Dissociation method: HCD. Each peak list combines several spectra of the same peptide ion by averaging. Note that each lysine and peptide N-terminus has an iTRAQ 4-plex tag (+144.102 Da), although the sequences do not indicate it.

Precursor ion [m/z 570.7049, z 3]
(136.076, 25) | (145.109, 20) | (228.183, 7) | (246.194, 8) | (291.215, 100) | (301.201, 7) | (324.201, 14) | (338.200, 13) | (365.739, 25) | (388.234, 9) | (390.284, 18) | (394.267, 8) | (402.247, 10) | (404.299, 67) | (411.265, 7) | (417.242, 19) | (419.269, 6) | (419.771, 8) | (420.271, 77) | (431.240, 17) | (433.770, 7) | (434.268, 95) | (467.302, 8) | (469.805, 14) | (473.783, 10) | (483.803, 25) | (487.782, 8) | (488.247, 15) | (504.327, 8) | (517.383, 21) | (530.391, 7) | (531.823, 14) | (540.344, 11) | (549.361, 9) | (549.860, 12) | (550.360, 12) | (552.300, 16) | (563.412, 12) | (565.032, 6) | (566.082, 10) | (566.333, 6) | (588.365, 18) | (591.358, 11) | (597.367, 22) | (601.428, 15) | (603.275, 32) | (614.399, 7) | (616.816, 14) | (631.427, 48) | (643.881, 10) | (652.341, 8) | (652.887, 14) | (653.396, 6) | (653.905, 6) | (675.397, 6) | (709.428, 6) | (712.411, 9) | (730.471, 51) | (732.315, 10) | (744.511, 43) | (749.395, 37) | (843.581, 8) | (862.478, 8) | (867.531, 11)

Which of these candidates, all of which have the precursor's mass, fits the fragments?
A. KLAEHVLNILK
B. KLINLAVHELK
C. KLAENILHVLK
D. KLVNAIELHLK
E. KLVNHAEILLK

Result: A, KLAEHVLNILK.

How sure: confident, 99%
Peaks accounted for: [(291.215, "y1"), (404.299, "y2"), (517.383, "y3"), (631.427, "y4"), (744.511, "y5"), (843.581, "y6"), (530.391, "b2"), (601.428, "b3"), (730.471, "b4"), (365.739, "b4++"), (867.531, "b5"), (434.268, "b5++"), (483.803, "b6++"), (540.344, "b7++"), (597.367, "b8++"), (653.905, "b9++"), (614.399, "y4-NH3"), (588.365, "b8-H2O++"), (565.032, "p-NH3+++"), (145.109, "whole tag")]